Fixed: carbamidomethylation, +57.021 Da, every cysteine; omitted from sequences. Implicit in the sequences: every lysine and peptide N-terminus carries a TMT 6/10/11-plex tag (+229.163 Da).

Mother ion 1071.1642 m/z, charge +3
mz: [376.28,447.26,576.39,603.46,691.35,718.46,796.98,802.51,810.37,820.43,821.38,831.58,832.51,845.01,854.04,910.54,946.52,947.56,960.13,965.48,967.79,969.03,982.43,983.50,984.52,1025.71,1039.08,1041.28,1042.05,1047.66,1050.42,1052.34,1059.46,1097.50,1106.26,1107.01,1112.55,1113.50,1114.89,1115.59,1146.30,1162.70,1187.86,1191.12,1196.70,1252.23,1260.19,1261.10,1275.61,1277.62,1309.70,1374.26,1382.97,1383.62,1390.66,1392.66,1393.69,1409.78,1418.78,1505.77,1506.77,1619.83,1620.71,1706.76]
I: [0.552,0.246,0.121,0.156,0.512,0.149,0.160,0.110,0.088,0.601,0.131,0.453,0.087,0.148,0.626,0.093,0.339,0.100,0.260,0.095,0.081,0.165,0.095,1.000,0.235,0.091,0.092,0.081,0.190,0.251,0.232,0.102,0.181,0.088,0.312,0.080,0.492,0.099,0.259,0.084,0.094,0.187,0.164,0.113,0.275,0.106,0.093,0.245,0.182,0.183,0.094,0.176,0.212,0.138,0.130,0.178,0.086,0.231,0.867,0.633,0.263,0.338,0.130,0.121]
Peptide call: IFLDLDTDDDLNSDDYEYEDEAK (prob. 99%)
Calculated monoisotopic mass: 3210.4658 Da
Explained intensity: 87%
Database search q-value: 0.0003
From protein: Ubiquitin carboxyl-terminal hydrolase 13 (USP13, Q92995)
Order not fixed by the main ion series: I1-L3, L11-N12, S13-D14
Matched peaks: 983.50 y6+ | 1418.78 b22++ | 1505.77 b11+ or y10+ | 854.04 y12++ or b13++ | 820.43 y5+ | 376.28 y1+ | 691.35 y4+ | 1112.55 y7+ | 831.58 b5+ | 946.52 b6+ | 1619.83 b12+ | 1106.26 b17-H2O++ | 1196.70 b18++ | 960.13 b15-H2O++ | 1114.89 b17++ | 1047.66 b7+ | 447.26 y2+ | 1261.10 b19++ | 984.52 y6+ M+1 | 1050.42 b16++ | 1409.78 b22-H2O++ | 1382.97 b21++ | 1162.70 b8+ | 1277.62 b9+ | 1275.61 y8+ | 1392.66 b10+ | 1374.26 b21-H2O++ | 969.03 b15++ | 796.98 y11++ | 603.46 b3+ | 718.46 b4+ | 845.01 b13-H2O++ or y12-H2O++ | 821.38 y5+ M+1 | 1620.71 b12+ M+1 | 1390.66 y9+ | 576.39 y3+ | 1706.76 y12+ or b13+ | 1191.12 y18++ | 1252.23 b19-H2O++ | 947.56 b6+ M+1 | 1113.50 y7+ M+1 | 965.48 y6-H2O+ | 1309.70 b20-H2O++ | 910.54 y13++ | 1025.71 y15++ | 810.37 b12++ | 832.51 b5+ M+1 | 1393.69 b10+ M+1 | 967.79 y14++

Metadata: The sample was obtained from Homo sapiens. The sample: fraction: 18. Proteolytic enzyme: trypsin. Data were collected with CID fragmentation on Orbitrap Fusion Lumos. Fragments were measured at unit resolution, so match them within 0.5 m/z.